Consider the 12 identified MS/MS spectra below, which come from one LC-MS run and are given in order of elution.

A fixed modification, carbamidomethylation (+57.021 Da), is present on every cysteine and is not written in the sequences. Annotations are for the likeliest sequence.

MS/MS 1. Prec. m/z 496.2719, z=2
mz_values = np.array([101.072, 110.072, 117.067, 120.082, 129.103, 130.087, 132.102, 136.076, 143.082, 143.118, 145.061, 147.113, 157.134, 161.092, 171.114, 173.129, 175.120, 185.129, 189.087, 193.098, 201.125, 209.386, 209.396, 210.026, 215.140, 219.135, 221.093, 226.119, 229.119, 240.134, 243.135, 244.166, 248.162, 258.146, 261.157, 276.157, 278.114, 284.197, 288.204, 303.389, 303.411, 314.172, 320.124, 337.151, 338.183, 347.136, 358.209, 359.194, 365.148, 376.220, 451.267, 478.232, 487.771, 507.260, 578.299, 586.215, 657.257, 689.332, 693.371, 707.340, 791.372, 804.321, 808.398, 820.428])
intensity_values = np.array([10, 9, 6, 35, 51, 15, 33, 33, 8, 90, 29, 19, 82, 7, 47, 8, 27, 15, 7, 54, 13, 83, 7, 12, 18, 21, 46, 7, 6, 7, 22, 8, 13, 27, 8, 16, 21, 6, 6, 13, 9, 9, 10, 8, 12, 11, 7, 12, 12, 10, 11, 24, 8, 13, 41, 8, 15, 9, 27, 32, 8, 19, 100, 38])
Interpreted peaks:
  147.113 y1
  248.162 y2
  376.220 y3
  507.260 y4
  578.299 y5
  707.340 y6
  820.428 y7
  171.114 b2
  284.197 b3
  129.103 y1-18
  130.087 y1-17
  358.209 y3-18
  359.194 y3-17
  689.332 y6-18
  143.118 a2
  314.172 int. LEA
  101.072 imm Q
First choice: AVLEAMQTK at M+1 0.99
Monoisotopic mass: 989.5216 Da
Backbone bonds with an ion: 7 of 8
Source protein: von Willebrand factor A domain-containing protein 8 (c12.2, M9PHH0)
Measured neutral mass: 990.529 Da (M+1 peak)
Residues the ladder does not order: A1-V2

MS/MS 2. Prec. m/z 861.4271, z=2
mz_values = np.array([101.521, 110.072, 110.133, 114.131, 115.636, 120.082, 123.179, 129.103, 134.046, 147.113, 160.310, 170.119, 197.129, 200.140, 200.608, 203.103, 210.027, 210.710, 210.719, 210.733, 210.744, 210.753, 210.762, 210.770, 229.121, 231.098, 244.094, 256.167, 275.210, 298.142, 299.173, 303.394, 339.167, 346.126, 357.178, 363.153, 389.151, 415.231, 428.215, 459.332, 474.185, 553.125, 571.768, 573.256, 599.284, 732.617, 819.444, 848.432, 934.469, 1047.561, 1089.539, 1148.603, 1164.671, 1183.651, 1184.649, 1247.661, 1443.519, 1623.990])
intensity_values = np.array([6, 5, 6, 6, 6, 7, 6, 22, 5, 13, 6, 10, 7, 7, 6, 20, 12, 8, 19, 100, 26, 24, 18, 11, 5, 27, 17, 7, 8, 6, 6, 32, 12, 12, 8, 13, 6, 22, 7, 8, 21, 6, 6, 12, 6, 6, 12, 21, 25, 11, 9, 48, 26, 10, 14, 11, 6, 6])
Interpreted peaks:
  147.113 y1
  275.210 y2
  459.332 y4
  819.444 y7
  934.469 y8
  1047.561 y9
  1148.603 y10
  1247.661 y11
  231.098 b2
  346.126 b3
  474.185 b4
  573.256 b5
  129.103 y1-18
  203.103 a2
  389.151 int. IDC
First choice: TEDQVTIDCAEAIKK at M+1 0.99
Monoisotopic mass: 1719.8349 Da
Backbone bonds with an ion: 10 of 14
Measured neutral mass: 1720.840 Da (M+1 peak)
Residues the ladder does not order: T1-E2, C9-E11, A12-I13

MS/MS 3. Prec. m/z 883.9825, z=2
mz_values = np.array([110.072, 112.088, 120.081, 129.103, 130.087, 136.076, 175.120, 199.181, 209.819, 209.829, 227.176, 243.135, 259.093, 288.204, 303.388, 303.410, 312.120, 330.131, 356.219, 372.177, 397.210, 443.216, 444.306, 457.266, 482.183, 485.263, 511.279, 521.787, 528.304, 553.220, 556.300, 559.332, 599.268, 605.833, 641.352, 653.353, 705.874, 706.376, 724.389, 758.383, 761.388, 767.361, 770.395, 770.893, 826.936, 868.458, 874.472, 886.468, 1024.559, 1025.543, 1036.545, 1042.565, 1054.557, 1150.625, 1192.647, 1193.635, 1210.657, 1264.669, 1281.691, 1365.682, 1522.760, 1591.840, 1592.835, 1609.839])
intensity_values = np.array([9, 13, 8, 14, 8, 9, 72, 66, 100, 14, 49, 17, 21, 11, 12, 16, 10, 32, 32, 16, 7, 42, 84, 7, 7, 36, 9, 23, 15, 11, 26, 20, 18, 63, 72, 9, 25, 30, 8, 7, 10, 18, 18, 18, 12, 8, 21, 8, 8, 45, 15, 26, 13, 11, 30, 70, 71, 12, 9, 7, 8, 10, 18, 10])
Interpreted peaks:
  175.120 y1
  444.306 y3
  559.332 y4
  1042.565 y9
  521.787 y9^2+
  1210.657 y11
  605.833 y11^2+
  1281.691 y12
  641.352 y12^2+
  705.874 y13^2+
  770.395 y14^2+
  826.936 y15^2+
  227.176 b2
  356.219 b3
  485.263 b4
  556.300 b5
  653.353 b6
  724.389 b7
  1591.840 b15
  758.383 y6-17
  1024.559 y9-18
  1025.543 y9-17
  1192.647 y11-18
  1193.635 y11-17
  1264.669 y12-17
  1522.760 y14-17
  761.388 y14-18^2+
  706.376 b7-18
  199.181 a2
  457.266 a4
  528.304 a5
  874.472 prec-18^2+
  243.135 int. IE
  259.093 int. EE
  312.120 int. EEA-18
  330.131 int. EEA
  372.177 int. IEE
  443.216 int. IEEA
  599.268 int. PGLSED
  112.088 imm R-17
  770.893 y14^2+ isotope
  1592.835 b15 isotope
First choice: IIEEAPAPGLSEDLRR at M+1 0.99
Monoisotopic mass: 1764.9370 Da
Backbone bonds with an ion: 10 of 15
Source protein: GM14617p (Mccc1, Q9V9T5)
Measured neutral mass: 1765.950 Da (M+1 peak)
Residues the ladder does not order: P8-E12, L14-R15

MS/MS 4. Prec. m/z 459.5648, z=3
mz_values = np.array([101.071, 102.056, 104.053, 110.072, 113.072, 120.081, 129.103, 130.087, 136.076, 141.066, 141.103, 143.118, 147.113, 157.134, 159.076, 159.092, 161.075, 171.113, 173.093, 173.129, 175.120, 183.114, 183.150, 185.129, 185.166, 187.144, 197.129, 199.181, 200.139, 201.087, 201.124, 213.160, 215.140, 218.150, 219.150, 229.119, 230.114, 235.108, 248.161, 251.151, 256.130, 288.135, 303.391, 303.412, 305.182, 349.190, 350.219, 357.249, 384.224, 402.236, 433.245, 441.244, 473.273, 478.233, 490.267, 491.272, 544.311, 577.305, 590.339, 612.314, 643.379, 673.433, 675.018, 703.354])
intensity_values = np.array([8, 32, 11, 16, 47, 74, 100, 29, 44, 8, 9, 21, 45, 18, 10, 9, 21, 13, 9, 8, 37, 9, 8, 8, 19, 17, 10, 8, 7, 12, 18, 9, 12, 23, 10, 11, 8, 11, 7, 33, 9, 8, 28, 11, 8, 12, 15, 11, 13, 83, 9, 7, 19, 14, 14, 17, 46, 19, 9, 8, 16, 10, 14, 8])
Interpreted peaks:
  147.113 y1
  248.161 y2
  305.182 y3
  402.236 y4
  473.273 y5
  544.311 y6
  643.379 y7
  129.103 y1-18
  130.087 y1-17
  384.224 y4-18
  161.075 a2
  256.130 int. PGT
  104.053 imm M
First choice: GMGGAMDLVAAPGTK at M+1 0.99
Monoisotopic mass: 1374.6636 Da
Backbone bonds with an ion: 7 of 14
Measured neutral mass: 1375.673 Da (M+1 peak)
Residues the ladder does not order: G1-L8

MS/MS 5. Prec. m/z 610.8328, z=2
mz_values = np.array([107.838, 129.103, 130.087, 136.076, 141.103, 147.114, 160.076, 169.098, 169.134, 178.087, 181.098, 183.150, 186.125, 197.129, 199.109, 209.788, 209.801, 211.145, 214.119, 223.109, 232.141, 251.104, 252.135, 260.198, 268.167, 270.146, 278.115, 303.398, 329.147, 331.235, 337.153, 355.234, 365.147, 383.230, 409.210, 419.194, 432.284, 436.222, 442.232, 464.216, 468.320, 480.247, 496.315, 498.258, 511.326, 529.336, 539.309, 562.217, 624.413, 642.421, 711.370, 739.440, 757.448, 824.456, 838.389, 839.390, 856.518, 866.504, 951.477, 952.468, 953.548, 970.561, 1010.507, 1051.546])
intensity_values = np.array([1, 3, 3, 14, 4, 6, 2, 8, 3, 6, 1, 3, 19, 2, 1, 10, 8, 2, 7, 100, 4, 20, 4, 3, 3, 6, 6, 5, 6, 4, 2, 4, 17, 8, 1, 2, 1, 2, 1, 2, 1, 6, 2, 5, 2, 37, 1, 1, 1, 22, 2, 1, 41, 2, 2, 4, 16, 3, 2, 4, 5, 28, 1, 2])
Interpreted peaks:
  147.114 y1
  260.198 y2
  331.235 y3
  432.284 y4
  529.336 y5
  642.421 y6
  757.448 y7
  856.518 y8
  970.561 y9
  251.104 b2
  365.147 b3
  464.216 b4
  129.103 y1-18
  130.087 y1-17
  511.326 y5-18
  624.413 y6-18
  739.440 y7-18
  562.217 b5-17
  223.109 a2
  337.153 a3
  436.222 a4
  181.098 int. PT-18
  183.150 int. LP-28
  186.125 int. NV-28
  199.109 int. PT
  211.145 int. LP
  214.119 int. NV
  252.135 int. PTA-18
  270.146 int. PTA
  278.115 int. YN
  329.147 int. NVD
  383.230 int. LPTA
  442.232 int. NVDL
  136.076 imm Y
First choice: SYNVDLPTAIK 0.99
Monoisotopic mass: 1219.6449 Da
Backbone bonds with an ion: 9 of 10
Measured neutral mass: 1219.651 Da
Residues the ladder does not order: S1-Y2

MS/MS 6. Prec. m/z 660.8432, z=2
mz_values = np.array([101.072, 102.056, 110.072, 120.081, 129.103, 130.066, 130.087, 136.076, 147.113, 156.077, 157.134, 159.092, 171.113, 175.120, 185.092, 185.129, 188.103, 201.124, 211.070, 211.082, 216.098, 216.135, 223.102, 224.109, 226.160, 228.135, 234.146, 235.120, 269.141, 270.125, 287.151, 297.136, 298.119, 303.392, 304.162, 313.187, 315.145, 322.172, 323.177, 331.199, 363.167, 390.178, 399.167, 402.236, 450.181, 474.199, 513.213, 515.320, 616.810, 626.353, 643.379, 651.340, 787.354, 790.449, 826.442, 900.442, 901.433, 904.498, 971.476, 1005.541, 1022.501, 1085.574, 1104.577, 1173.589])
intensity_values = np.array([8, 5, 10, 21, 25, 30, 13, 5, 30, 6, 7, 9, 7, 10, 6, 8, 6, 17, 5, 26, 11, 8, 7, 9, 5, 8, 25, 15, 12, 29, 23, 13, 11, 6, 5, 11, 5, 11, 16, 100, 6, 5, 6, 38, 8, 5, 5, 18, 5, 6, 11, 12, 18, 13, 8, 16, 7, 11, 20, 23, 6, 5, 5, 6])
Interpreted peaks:
  147.113 y1
  234.146 y2
  331.199 y3
  402.236 y4
  515.320 y5
  643.379 y6
  790.449 y7
  904.498 y8
  1005.541 y9
  315.145 b2
  129.103 y1-18
  130.087 y1-17
  216.135 y2-18
  313.187 y3-18
  626.353 y6-17
  297.136 b2-18
  298.119 b2-17
  399.167 b3-17
  513.213 b4-17
  787.354 b6-18
  900.442 b7-18
  971.476 b8-18
  101.072 a1
  287.151 a2
  651.340 prec-18^2+
  157.134 int. LA-28
  185.092 int. PS
  185.129 int. LA
  188.103 int. TN-28
  216.098 int. TN
  363.167 int. TNF
  390.178 int. NFQ
  120.081 imm F
  159.092 imm W
First choice: QWTNFQLAPSK at M+1 0.99
Monoisotopic mass: 1318.6670 Da
Backbone bonds with an ion: 9 of 10
Source protein: Probable 2-oxoadipate dehydrogenase complex component E1 homolog (Oadh, Q9VA02)
Measured neutral mass: 1319.672 Da (M+1 peak)
Residues the ladder does not order: Q1-W2

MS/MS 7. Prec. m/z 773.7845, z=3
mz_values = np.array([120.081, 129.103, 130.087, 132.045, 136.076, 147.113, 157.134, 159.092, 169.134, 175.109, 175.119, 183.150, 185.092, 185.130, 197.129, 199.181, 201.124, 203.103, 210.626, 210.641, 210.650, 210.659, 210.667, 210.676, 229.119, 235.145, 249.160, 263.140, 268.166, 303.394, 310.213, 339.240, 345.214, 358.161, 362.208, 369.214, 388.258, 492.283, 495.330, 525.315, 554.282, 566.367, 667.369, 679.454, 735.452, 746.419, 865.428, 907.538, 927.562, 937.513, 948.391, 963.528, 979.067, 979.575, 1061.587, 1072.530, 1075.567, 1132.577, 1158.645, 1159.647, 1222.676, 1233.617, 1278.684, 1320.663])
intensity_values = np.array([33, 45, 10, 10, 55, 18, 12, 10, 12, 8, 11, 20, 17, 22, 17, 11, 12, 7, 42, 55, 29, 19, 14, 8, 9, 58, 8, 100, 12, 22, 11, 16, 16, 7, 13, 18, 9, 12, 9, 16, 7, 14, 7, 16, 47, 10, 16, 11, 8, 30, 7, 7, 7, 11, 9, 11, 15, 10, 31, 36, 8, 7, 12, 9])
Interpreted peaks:
  147.113 y1
  388.258 y3
  525.315 y4
  735.452 y6
  937.513 y8
  1278.684 y12
  979.067 y19^2+
  263.140 b2
  362.208 b3
  927.562 b9
  129.103 y1-18
  130.087 y1-17
  235.145 a2
  310.213 int. VPL
  339.240 int. PLK
  495.330 int. PLKGV
  566.367 int. PLKGVA
  136.076 imm Y
  979.575 y19^2+ isotope
First choice: VYVPLKGVAIGNGLSDPLHQLK at M+1 0.90
Monoisotopic mass: 2317.3158 Da
Backbone bonds with an ion: 9 of 21
Source protein: Carboxypeptidase (anon-WO02059370.13, Q9VDT5)
Measured neutral mass: 2318.332 Da (M+1 peak)
Residues the ladder does not order: V1-Y2, P4-A9, G11-L14, S15-D16, P17-L18, Q20-L21

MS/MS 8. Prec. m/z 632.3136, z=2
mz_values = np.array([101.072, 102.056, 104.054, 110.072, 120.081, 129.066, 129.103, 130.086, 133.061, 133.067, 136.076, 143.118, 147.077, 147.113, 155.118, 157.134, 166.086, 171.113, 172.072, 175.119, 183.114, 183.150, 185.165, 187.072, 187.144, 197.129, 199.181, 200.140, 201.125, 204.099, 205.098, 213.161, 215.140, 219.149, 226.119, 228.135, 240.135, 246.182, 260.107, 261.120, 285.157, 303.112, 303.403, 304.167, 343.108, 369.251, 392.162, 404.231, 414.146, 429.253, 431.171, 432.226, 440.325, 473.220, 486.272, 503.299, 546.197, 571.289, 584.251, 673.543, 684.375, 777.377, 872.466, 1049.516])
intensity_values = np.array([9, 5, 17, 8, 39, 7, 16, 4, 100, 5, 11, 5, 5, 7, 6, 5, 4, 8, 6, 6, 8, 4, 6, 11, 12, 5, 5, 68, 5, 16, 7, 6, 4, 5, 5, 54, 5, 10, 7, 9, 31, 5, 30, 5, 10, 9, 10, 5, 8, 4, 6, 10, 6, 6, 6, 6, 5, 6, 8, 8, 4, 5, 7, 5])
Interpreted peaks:
  133.061 y1
  204.099 y2
  261.120 y3
  392.162 y4
  228.135 b2
  285.157 b3
  432.226 b4
  872.466 b9
  187.072 y2-17
  546.197 y6-17
  571.289 b6-17
  684.375 b7-17
  200.140 a2
  404.231 a4
  101.072 int. GA-28
  129.066 int. GA
  143.118 int. IG-28
  171.113 int. IG
  172.072 int. GN
  205.098 int. GF
  260.107 int. MGA
  303.112 int. GNM
  304.167 int. GFV
  104.054 imm M
  120.081 imm F
First choice: NIGFVGLGNMGAN 0.99
Monoisotopic mass: 1262.6078 Da
Backbone bonds with an ion: 7 of 12
Measured neutral mass: 1262.613 Da
Residues the ladder does not order: N1-I2, V5-N9

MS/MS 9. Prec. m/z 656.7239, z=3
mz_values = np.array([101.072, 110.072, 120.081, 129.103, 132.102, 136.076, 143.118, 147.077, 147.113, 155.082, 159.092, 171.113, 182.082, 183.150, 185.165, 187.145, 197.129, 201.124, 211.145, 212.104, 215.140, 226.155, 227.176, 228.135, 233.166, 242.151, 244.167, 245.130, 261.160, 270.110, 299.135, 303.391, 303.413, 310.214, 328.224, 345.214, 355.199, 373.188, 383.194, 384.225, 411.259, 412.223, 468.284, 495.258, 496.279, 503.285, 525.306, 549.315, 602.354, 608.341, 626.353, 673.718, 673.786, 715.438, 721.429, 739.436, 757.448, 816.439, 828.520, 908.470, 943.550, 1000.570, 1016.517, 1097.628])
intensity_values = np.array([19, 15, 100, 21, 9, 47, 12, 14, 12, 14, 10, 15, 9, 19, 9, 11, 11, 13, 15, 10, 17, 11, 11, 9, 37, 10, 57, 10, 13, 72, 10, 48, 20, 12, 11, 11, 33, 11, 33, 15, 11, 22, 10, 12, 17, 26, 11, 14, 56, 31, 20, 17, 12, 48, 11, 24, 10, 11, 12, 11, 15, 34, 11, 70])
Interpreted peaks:
  147.113 y1
  244.167 y2
  345.214 y3
  503.285 y5
  602.354 y6
  715.438 y7
  828.520 y8
  943.550 y9
  1000.570 y10
  1097.628 y11
  549.315 y11^2+
  201.124 b2
  757.448 b7
  129.103 y1-18
  226.155 y2-18
  384.225 y4-18
  412.223 b4-18
  525.306 b5-18
  626.353 b6-18
  739.436 b7-18
  270.110 int. PGD
  310.214 int. ITL-18
  328.224 int. ITL
  383.194 int. LPGD
  496.279 int. PGDII
  101.072 imm Q
First choice: LSQTITLLPGDIIVTGTPK at M+1 0.99
Monoisotopic mass: 1966.1350 Da
Backbone bonds with an ion: 12 of 18
Source protein: GH23390p (Dmel\CG6028, Q95SI7)
Measured neutral mass: 1967.150 Da (M+1 peak)
Residues the ladder does not order: L1-S2, Q3-L7, T15-G16

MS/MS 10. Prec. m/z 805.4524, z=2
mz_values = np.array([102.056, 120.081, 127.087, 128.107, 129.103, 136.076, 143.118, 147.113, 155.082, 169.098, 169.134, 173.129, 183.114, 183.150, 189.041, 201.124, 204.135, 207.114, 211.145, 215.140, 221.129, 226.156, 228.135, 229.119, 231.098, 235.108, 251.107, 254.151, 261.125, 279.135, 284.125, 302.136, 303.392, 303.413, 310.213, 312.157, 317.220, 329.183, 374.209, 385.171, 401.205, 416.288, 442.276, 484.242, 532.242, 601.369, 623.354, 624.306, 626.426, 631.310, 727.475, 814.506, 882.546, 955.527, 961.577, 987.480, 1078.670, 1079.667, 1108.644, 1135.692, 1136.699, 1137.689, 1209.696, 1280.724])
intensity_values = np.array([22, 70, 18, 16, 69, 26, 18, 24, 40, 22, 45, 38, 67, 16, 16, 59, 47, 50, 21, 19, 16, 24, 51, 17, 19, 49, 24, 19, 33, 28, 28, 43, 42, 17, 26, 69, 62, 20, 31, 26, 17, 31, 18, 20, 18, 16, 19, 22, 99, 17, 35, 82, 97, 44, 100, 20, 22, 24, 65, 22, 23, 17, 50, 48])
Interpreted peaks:
  147.113 y1
  204.135 y2
  317.220 y3
  416.288 y4
  626.426 y6
  727.475 y7
  814.506 y8
  961.577 y9
  1108.644 y10
  1209.696 y11
  1280.724 y12
  201.124 b2
  401.205 b4
  129.103 y1-18
  183.114 b2-18
  312.157 b3-18
  484.242 b5-18
  631.310 b6-18
  173.129 a2
  183.150 int. PL-28
  207.114 int. FS-28
  211.145 int. PL
  231.098 int. TE
  235.108 int. FS
  284.125 int. TEA-18
  302.136 int. TEA
  310.213 int. PLV
  102.056 imm E
  120.081 imm F
First choice: VTEATFFSTPLVLGK 0.99
Monoisotopic mass: 1608.8763 Da
Backbone bonds with an ion: 12 of 14
Source protein: Malate dehydrogenase, mitochondrial (Mdh2, Q9VEB1)
Measured neutral mass: 1608.890 Da
Residues the ladder does not order: V1-T2, P10-L11

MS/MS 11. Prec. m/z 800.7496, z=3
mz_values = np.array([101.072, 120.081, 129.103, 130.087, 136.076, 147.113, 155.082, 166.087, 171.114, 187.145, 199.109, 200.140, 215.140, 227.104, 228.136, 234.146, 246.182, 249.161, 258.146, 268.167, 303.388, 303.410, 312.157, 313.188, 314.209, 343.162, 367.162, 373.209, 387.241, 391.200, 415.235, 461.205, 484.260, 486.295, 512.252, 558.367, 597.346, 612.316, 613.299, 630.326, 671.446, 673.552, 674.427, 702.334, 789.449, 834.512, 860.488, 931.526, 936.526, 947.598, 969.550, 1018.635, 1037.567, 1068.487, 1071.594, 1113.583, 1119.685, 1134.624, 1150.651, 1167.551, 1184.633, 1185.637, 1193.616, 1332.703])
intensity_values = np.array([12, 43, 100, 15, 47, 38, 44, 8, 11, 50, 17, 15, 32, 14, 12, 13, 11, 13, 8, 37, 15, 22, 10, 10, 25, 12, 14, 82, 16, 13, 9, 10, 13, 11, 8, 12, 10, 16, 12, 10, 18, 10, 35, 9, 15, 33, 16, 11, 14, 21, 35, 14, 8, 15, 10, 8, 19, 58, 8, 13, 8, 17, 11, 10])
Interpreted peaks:
  147.113 y1
  674.427 y6
  789.449 y7
  936.526 y8
  1037.567 y9
  1134.624 y10
  702.334 b6
  1068.487 b10
  1167.551 b11
  129.103 y1-18
  130.087 y1-17
  343.162 b6-17^2+
  312.157 int. PDV
  367.162 int. PGPD
  461.205 int. PTFD
  120.081 imm F
First choice: MKPDVMPGPDVVPTFDPLLGFK 0.90
Monoisotopic mass: 2399.2269 Da
Backbone bonds with an ion: 9 of 21
Source protein: NADH dehydrogenase [ubiquinone] 1 beta subcomplex subunit 7 (ND-B18, Q9VXZ0)
Measured neutral mass: 2399.227 Da
Residues the ladder does not order: M1-M6, P7-D10, P17-F21

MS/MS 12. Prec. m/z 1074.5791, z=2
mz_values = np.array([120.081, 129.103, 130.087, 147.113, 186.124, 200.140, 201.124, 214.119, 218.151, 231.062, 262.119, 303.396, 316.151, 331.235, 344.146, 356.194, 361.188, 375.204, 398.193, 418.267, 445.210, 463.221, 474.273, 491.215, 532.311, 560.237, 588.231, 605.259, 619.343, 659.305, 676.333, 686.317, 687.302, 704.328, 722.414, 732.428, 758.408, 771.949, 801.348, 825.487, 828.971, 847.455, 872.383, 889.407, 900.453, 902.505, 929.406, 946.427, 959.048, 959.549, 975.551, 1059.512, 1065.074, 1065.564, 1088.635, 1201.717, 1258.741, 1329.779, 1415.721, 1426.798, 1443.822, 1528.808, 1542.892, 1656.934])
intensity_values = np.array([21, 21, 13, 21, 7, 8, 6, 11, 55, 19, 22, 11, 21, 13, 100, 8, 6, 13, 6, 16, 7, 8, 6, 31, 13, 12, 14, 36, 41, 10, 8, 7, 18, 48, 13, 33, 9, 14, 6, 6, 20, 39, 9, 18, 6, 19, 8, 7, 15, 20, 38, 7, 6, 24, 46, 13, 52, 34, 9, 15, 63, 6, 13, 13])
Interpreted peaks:
  147.113 y1
  218.151 y2
  331.235 y3
  418.267 y4
  532.311 y5
  619.343 y6
  732.428 y7
  847.455 y8
  975.551 y9
  1088.635 y10
  1201.717 y11
  1258.741 y12
  1329.779 y13
  1443.822 y14
  722.414 y14^2+
  1542.892 y15
  771.949 y15^2+
  1656.934 y16
  828.971 y16^2+
  902.505 y17^2+
  959.048 y18^2+
  231.062 b2
  344.146 b3
  491.215 b4
  605.259 b5
  704.328 b6
  889.407 b8
  946.427 b9
  1059.512 b10
  1415.721 b13
  1528.808 b14
  129.103 y1-18
  130.087 y1-17
  200.140 y2-18
  201.124 y2-17
  1426.798 y14-17
  588.231 b5-17
  686.317 b6-18
  687.302 b6-17
  801.348 b7-17
  872.383 b8-17
  929.406 b9-17
  900.453 b17-17^2+
  316.151 a3
  463.221 a4
  676.333 a6
  1065.074 prec-18^2+
  1065.564 prec-17^2+
  186.124 int. NV-28
  214.119 int. NV
  262.119 int. FN
  356.194 int. NAGI
  361.188 int. FNV
  375.204 int. LFN
  474.273 int. LFNV
  120.081 imm F
  959.549 y18^2+ isotope
First choice: DDLFNVNAGIIKDISNSIAK at M+1 0.99
Monoisotopic mass: 2146.1270 Da
Backbone bonds with an ion: 18 of 19
Source protein: Malate dehydrogenase, mitochondrial (Mdh2, Q9VEB1)
Measured neutral mass: 2147.144 Da (M+1 peak)
Residues the ladder does not order: none

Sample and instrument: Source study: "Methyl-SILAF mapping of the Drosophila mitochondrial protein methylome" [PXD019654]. This one is from Drosophila melanogaster. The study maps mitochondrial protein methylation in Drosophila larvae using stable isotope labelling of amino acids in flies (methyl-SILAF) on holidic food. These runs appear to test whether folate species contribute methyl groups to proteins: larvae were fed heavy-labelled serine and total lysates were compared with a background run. Cleavage enzyme: trypsin. Fragmentation mode: HCD.